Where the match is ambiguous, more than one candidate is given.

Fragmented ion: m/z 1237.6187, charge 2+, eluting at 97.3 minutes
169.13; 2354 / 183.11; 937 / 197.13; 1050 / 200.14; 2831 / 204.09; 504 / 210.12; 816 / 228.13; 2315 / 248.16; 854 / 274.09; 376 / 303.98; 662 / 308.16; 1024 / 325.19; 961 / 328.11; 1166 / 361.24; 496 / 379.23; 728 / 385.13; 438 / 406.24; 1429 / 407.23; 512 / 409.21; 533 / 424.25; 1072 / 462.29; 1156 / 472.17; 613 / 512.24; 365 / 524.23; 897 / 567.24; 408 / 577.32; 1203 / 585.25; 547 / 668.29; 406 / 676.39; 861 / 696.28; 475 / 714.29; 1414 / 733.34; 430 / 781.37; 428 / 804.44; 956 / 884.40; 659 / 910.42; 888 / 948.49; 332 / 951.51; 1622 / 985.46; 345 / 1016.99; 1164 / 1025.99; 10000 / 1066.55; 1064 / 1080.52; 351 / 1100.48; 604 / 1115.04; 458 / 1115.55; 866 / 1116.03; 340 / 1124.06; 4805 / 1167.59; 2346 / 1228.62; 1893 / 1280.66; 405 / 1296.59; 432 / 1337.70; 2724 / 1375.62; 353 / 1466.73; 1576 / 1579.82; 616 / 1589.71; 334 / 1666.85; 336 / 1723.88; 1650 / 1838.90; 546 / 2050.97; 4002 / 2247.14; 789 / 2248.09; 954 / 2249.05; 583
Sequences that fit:
  QVPVPDDGSLEGLTDFQVDTLTK: 99%
Modifications: none
Mass error: +0.2 ppm
Explained intensity: 82%
Protein match: Tapasin-related protein (TAPBPL, F1N3G5)
Position in protein: 61-83
Species: Bos taurus
Observed mass: 2473.223 Da
Stretches of unproven order: Q1-V2, P5-D6, T22-K23
Matched peaks:
169.13 VP-CO internal
197.13 VP internal
200.14 a2
210.12 b2-H2O
228.13 b2
248.16 y2
308.16 b3-NH3
325.19 b3
328.11 PDD internal
361.24 y3
385.13 PDDG internal
406.24 b4-H2O
407.23 b4-NH3
409.21 PVPD internal
424.25 b4
462.29 y4
472.17 PDDGS internal
524.23 PVPDD internal
577.32 y5
585.25 PDDGSL internal
676.39 y6
733.34 b7-H2O
804.44 y7
951.51 y8
1016.99 y19-H2O++
1025.99 y19++
1066.55 y9
1115.04 y21-H2O++
1115.55 y21-NH3++
1124.06 y21++
1167.59 y10
1228.62 precursor-H2O++
1280.66 y11
1337.70 y12
1466.73 y13
1579.82 y14
1666.85 y15
1723.88 y16
1838.90 y17
2050.97 y19

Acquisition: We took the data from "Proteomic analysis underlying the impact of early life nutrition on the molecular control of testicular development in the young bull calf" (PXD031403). The material is from Bos taurus. The sample: material: testes parenchyma. The protein sample was treated with trypsin for digestion. Note that the data were acquired on Q Exactive with HCD fragmentation.